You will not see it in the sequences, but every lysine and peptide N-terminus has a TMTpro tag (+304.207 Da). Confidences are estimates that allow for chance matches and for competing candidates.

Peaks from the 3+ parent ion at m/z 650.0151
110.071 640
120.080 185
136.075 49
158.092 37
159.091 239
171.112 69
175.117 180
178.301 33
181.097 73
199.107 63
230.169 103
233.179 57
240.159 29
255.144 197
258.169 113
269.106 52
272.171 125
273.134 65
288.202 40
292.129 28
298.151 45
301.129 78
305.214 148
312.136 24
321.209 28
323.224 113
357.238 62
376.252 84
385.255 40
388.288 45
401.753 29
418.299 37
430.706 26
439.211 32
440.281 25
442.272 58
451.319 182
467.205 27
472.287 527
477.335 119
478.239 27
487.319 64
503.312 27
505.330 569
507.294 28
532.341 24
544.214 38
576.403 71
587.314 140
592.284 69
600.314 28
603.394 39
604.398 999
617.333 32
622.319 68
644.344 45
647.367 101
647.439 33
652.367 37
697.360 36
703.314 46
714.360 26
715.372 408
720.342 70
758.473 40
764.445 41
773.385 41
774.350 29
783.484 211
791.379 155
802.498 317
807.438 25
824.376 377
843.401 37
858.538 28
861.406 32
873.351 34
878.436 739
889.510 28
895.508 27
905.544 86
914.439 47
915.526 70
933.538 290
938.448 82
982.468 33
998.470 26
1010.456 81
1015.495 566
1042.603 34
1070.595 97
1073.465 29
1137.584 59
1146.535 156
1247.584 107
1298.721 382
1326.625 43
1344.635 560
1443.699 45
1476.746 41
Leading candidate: SIVPTMHYQDSLPR (high, 99%)
Monoisotopic mass: 1947.0209 Da
Error: +1.3 ppm
Share of listed intensity explained: 67%
Backbone bonds with an ion: 12 of 13
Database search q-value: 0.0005
Taxon: Mus musculus
Observed mass: 1947.023 Da
Termini: one end was not made by the enzyme
Assigned peaks: 110.071 immonium H, 136.075 immonium Y, 158.092 y1-NH3, 171.112 PT-CO internal, 175.117 y1, 181.097 PT-H2O internal, 199.107 PT internal, 255.144 y2-NH3, 269.106 MH internal, 272.171 y2, 273.134 HY-CO internal, 292.129 YQ internal, 301.129 HY internal, 305.214 intact tag, 385.255 y3, 467.205 PTMH internal, 472.287 y4, 477.335 a2, 487.319 b2-H2O, 505.330 b2, 544.214 HYQD internal, 576.403 a3, 587.314 y5, 604.398 b3, 617.333 b8++, 697.360 y6-H2O, 715.372 y6, 773.385 b11-H2O++, 802.498 b5, 861.406 y7-NH3, 878.436 y7, 905.544 a6, 915.526 b6-H2O, 933.538 b6, 998.470 y8-NH3, 1015.495 y8, 1042.603 a7, 1070.595 b7, 1146.535 y9, 1247.584 y10, 1326.625 y11-H2O, 1344.635 y11, 1443.699 y12, 1476.746 b10

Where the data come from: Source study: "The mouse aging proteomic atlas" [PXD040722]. The biological source of the sample is Mus musculus. Protease: trypsin. Instrument of acquisition: Orbitrap Fusion Lumos.